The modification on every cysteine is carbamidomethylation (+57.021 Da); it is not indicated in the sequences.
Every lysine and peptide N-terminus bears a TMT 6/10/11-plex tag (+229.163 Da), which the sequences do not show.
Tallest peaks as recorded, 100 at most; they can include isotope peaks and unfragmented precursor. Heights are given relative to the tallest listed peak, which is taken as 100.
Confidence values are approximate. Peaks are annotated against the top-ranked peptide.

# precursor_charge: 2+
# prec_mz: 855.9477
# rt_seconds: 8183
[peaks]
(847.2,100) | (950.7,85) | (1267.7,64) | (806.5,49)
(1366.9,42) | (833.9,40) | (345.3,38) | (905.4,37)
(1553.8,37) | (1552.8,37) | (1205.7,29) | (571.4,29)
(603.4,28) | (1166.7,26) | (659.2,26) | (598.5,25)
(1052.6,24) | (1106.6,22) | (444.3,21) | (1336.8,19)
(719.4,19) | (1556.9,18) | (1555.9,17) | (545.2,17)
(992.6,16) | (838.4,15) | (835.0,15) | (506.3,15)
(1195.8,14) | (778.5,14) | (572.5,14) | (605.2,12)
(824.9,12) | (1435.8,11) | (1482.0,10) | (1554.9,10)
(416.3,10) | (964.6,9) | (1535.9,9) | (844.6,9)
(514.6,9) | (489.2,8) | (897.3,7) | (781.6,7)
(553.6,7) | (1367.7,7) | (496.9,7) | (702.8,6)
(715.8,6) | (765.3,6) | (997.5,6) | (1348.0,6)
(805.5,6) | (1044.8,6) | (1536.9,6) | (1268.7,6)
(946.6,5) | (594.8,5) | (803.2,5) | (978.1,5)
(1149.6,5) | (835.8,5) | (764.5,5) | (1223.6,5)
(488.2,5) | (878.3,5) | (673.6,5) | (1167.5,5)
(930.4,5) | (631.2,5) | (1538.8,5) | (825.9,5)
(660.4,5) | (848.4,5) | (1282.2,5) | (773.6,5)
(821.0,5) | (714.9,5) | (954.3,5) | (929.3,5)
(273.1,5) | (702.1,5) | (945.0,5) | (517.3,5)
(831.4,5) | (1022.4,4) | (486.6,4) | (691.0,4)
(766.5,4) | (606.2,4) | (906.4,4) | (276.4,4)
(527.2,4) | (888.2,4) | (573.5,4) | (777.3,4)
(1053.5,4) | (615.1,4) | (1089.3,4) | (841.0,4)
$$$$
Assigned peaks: y2 = 276.4, b1 = 345.3, a2 = 416.3, b2 = 444.3, y4-NH3 = 489.2, y4 = 506.3, a3 = 517.3, y6 = 719.4, a5 = 778.5, b5 = 806.5, precursor-H2O++ = 847.2, y7 = 905.4, y7 isotope = 906.4, a6 = 964.6, b6 = 992.6, y8 = 1052.6, y8 isotope = 1053.5, b7 = 1106.6, y9-NH3 = 1149.6, y9 = 1166.7, y9 isotope = 1167.5, b8 = 1205.7, y10 = 1267.7, y10 isotope = 1268.7, b9 = 1336.8, y11 = 1366.9, y11 isotope = 1367.7, b10 = 1435.8
Plausible peptides: {"DVTNFWNVMVTR": "99%"}
Mods: only the fixed ones | Precursor mass error: +2.7 ppm | Share of listed intensity explained: 45% | Bonds covered: 10 of 11 | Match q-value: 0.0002 | Source protein: Membrane bound O-acyl transferase family protein (PAPYR_6822, A0ABQ8ULN4) | Protein positions: 366-377 | Organism: Paratrimastix pyriformis | Precursor neutral mass: 1709.881 Da

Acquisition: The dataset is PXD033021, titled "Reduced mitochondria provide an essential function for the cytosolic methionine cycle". The biological material was derived from Paratrimastix pyriformis. Conditions of this sample: material: cells; tmt channels: differential centrifugation subcellular fractions (LOPIT). Proteolytic enzyme: trypsin. Measured on Orbitrap Fusion (CID). Fragment masses are of low resolution, good to about 0.5 m/z.